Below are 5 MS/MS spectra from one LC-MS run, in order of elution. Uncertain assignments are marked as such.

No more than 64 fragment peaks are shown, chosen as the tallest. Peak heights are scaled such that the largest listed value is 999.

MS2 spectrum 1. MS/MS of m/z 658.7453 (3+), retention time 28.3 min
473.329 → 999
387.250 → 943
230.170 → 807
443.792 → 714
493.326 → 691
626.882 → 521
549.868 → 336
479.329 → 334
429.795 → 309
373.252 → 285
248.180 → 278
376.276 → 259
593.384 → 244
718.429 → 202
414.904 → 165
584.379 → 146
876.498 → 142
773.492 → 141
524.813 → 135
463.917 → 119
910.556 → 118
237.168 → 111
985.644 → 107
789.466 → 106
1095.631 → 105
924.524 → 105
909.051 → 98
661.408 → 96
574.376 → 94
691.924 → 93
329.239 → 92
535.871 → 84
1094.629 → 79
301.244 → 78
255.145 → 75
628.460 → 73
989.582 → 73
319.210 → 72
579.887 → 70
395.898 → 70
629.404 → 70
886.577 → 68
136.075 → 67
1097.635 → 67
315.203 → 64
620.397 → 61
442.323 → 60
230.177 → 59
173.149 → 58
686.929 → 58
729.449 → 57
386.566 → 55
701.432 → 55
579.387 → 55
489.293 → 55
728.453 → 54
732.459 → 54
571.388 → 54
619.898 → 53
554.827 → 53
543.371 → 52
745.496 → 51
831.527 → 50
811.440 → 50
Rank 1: (+229.16)-GK(+229.16)EIVLSAGSTPK(+229.16) - 99%
Marked peaks: 230.170 (tag ion), 237.168 (y(2)++), 376.276 (y(1)), 387.250 (b(3)++), 443.792 (b(4)++), 473.329 (y(2)), 493.326 (b(5)++), 549.868 (b(6)++), 574.376 (y(3)), 584.379 (b(7)-H2O++), 593.384 (b(7)++), 619.898 (b(8)-H2O++), 620.397 (b(8)-H2O++ 13C), 661.408 (y(4)), 691.924 (b(10)-H2O++), 718.429 (y(5)), 745.496 (a(3)), 773.492 (b(3)), 789.466 (y(6)), 876.498 (y(7)), 886.577 (b(4)), 985.644 (b(5)), 989.582 (y(8))

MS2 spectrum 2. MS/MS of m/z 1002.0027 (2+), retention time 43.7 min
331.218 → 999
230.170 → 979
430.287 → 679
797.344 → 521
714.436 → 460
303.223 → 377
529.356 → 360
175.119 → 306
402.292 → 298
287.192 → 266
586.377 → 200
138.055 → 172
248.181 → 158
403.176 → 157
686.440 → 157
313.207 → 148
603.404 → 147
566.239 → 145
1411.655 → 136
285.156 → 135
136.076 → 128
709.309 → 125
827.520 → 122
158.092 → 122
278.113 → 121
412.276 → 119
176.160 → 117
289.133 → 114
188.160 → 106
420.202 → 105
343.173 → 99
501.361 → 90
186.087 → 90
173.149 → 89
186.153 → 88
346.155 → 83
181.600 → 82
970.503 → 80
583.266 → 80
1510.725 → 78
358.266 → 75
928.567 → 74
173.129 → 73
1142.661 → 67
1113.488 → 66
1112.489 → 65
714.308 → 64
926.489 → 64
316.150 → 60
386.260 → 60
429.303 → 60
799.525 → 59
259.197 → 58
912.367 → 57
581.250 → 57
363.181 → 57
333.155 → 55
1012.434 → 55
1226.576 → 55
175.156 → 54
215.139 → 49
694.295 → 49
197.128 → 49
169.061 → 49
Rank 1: (+229.16)-TVVGQITVDM(+15.99)MYGGMR - 95%; (+229.16)-TVVGQITVDMM(+15.99)YGGMR - 5%
Marked peaks (best match): 136.076 (immonium Y), 158.092 (y(1)-NH3), 175.119 (y(1)), 186.087 (int GQ), 197.128 (int IT-H2O), 215.139 (int IT), 230.170 (tag ion), 278.113 (int YGG), 285.156 (int VGQ), 289.133 (y(2)-NH3), 303.223 (a(1)), 316.150 (int TVD), 331.218 (b(1)), 346.155 (y(3)-NH3), 363.181 (y(3)), 402.292 (a(2)), 403.176 (y(4)-NH3), 412.276 (b(2)-H2O), 420.202 (y(4)), 430.287 (b(2)), 501.361 (a(3)), 529.356 (b(3)), 566.239 (y(5)-NH3), 583.266 (y(5)), 586.377 (b(4)), 686.440 (a(5)), 714.308 (y(6)), 714.436 (b(5)), 797.344 (y(7)-CH4SO), 799.525 (a(6)), 827.520 (b(6)), 912.367 (y(8)-CH4SO), 928.567 (b(7)), 1112.489 (y(10)-CH4SO), 1113.488 (y(10)-CH4SO 13C), 1142.661 (b(9))

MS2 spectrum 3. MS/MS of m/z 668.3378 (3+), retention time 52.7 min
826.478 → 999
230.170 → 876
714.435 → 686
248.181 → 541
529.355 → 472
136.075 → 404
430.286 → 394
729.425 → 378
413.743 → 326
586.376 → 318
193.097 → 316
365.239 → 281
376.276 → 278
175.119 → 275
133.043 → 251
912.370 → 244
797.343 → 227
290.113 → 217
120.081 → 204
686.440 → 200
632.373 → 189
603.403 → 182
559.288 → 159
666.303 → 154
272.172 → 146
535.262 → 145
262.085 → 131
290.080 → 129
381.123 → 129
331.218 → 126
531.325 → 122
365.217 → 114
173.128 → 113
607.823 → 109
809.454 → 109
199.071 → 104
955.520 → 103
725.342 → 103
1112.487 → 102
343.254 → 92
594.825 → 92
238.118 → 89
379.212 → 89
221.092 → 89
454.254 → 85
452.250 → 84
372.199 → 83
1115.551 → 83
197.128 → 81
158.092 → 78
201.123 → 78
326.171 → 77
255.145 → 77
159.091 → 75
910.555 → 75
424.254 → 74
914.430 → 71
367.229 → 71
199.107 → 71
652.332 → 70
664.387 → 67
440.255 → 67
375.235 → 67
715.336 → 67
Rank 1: (+229.16)-TVVGQITVDM(+15.99)MYGGMR - 45%; (+229.16)-TVVGQITVDMM(+15.99)YGGMR - 35%; (+229.16)-TVVGQITVDMMYGGM(+15.99)R - 10%
Marked peaks (best match): 136.075 (immonium Y), 158.092 (y(1)-NH3), 175.119 (y(1)), 230.170 (tag ion), 331.218 (b(1)), 430.286 (b(2)), 529.355 (b(3)), 586.376 (b(4)), 686.440 (a(5)), 714.435 (b(5)), 797.343 (y(7)-CH4SO), 910.555 (b(7)-H2O), 912.370 (y(8)-CH4SO), 1112.487 (y(10)-CH4SO)

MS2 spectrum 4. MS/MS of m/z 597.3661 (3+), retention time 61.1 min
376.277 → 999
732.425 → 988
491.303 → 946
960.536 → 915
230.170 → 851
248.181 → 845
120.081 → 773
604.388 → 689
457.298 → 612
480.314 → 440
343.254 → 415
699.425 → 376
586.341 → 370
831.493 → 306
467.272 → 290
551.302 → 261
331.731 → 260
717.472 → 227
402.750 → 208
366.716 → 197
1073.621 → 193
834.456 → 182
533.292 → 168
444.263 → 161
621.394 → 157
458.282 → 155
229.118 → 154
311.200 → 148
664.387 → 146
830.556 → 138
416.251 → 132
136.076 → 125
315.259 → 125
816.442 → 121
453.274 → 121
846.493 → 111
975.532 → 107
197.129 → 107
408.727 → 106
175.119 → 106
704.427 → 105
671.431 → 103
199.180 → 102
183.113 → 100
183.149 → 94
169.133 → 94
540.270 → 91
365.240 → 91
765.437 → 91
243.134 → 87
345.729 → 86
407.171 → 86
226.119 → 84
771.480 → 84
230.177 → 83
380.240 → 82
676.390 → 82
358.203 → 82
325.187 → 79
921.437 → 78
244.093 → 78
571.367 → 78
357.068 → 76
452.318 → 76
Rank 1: (+229.16)-LNFQVELLLDK(+229.16) - 99%
Marked peaks: 120.081 (immonium F), 229.118 (int VE), 230.170 (tag ion), 243.134 (int EL), 315.259 (a(1)), 343.254 (b(1)), 376.277 (y(1)), 457.298 (b(2)), 491.303 (y(2)), 604.388 (y(3)), 704.427 (a(4)), 717.472 (y(4)), 732.425 (b(4)), 830.556 (y(5)), 831.493 (b(5)), 960.536 (b(6)), 1073.621 (b(7))

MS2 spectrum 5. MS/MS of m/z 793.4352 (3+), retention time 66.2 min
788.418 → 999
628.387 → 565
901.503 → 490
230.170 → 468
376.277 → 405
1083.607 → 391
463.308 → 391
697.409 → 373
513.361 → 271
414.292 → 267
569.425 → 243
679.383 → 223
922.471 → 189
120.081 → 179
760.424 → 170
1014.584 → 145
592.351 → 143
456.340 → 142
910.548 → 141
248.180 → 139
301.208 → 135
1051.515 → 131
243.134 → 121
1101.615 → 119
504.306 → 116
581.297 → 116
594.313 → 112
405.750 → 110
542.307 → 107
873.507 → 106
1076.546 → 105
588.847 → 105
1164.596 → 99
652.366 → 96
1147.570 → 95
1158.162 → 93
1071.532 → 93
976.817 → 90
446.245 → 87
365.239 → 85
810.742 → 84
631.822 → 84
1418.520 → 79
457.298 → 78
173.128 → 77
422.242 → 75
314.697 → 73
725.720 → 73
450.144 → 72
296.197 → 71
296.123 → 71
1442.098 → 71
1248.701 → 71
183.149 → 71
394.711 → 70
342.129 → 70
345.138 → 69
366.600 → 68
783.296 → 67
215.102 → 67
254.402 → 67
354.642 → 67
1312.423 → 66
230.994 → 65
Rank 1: (+229.16)-AIVDC(+57.02)IISIIEENSESK(+229.16) - 99%
Marked peaks: 215.102 (int VD), 230.170 (tag ion), 243.134 (int IE), 301.208 (b(1)), 376.277 (y(1)), 414.292 (b(2)), 463.308 (y(2)), 513.361 (b(3)), 592.351 (y(3)), 628.387 (b(4)), 679.383 (y(4)), 760.424 (a(5)), 788.418 (b(5)), 873.507 (a(6)), 901.503 (b(6)), 922.471 (y(6)), 1014.584 (b(7)), 1051.515 (y(7)), 1083.607 (b(8)-H2O), 1101.615 (b(8)), 1147.570 (y(8)-NH3), 1164.596 (y(8))

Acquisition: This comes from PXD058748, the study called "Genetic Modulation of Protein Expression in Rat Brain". The analysed material came from Rattus norvegicus. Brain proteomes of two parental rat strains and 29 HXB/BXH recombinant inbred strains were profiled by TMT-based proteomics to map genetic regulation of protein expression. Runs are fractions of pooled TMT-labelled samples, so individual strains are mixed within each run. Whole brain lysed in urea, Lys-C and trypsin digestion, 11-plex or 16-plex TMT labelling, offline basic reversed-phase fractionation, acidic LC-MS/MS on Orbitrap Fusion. Proteolytic enzyme: trypsin. Which instrument and fragmentation? Orbitrap Fusion and HCD.